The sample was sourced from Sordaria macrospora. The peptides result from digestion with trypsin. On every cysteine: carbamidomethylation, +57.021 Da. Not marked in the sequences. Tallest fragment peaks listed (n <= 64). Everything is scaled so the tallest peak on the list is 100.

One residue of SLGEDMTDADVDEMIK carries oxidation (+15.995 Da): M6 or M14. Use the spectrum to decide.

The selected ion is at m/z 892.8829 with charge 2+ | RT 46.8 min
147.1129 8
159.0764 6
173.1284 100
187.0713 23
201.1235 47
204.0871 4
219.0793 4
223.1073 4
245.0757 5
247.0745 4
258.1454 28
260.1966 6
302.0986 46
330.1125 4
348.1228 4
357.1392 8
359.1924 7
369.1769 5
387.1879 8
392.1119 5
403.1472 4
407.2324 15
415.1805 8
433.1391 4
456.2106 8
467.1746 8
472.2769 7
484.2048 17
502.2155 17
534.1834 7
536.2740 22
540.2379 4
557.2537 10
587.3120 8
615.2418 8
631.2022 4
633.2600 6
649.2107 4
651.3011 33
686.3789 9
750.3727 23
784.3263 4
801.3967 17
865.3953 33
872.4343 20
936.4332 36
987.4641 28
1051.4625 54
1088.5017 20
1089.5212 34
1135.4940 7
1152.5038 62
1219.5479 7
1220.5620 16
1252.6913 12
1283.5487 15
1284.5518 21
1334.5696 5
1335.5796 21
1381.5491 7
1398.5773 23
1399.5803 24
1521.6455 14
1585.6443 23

It is M14, and not M6, that fits y(8) at 936.4332, y(9) at 1051.4625 and y(10) at 1152.5038. The modification is located at M14, i.e. SLGEDMTDADVDEM(+15.99)IK.

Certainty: 99%
Fragment matches: 147.1129 is y(1); 159.0764 is int GE-CO; 173.1284 is a(2); 187.0713 is int GE; 201.1235 is b(2); 219.0793 is int DM-CO; 245.0757 is int ED; 247.0745 is int DM; 258.1454 is b(3); 260.1966 is y(2); 302.0986 is int GED; 330.1125 is int DMT-H2O; 348.1228 is int DMT; 359.1924 is a(4); 369.1769 is b(4)-H2O; 387.1879 is b(4); 392.1119 is int DEM(+15.99); 403.1472 is int TDAD; 407.2324 is y(3); 415.1805 is int LGED; 433.1391 is int GEDM; 472.2769 is y(4)-CH4SO; 484.2048 is b(5)-H2O; 502.2155 is b(5); 536.2740 is y(4); 615.2418 is b(6)-H2O; 633.2600 is b(6); 651.3011 is y(5); 750.3727 is y(6); 801.3967 is y(7)-CH4SO; 865.3953 is y(7); 872.4343 is y(8)-CH4SO; 936.4332 is y(8); 987.4641 is y(9)-CH4SO; 1051.4625 is y(9); 1135.4940 is y(10)-NH3; 1152.5038 is y(10); 1219.5479 is y(11)-CH4SO; 1283.5487 is y(11); 1284.5518 is y(11) isotope; 1381.5491 is y(12)-NH3; 1398.5773 is y(12); 1399.5803 is y(12) isotope